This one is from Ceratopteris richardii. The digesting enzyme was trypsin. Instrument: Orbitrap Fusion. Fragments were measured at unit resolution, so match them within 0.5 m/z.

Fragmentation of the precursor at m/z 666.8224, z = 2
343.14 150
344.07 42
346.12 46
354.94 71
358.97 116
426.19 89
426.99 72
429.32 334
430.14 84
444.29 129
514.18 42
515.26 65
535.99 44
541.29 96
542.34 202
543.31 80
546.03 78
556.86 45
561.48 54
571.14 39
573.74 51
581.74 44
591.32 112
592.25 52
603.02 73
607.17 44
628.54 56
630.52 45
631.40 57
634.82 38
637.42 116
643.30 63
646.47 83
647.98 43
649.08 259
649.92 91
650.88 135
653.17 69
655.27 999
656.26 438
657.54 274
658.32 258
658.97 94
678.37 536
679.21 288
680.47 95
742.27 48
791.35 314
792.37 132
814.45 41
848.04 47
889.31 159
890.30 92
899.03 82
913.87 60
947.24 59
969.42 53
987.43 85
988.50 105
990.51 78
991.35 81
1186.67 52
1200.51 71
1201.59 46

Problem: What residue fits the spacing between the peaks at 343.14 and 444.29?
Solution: The gap equals 101.15 and corresponds to threonine (T), which has a residue mass of 101.05.

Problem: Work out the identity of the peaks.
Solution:
655.27: b6
678.37: y6
656.26: b6 iso1
791.35: y7
679.21: y6 iso1
542.34: b5
889.31: b8
343.14: y3
792.37: y7 iso1
444.29: y4
637.42: b6-18
591.32: y5
426.19: y4-18 or b4-17
987.43: y9
543.31: b5 iso1
990.51: b9
969.42: y9-18
592.25: y5 iso1
742.27: b7
346.12: b3
514.18: a5

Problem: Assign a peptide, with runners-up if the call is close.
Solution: DTEPVLSM(+15.99)TPLN [0.99]

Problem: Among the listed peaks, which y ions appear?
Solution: y3, y4, y5, y6, y7 and y9.

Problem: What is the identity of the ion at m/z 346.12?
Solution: The peak at m/z 346.12 comes from b3, that is, the first 3 residues (DTE), charge 1+.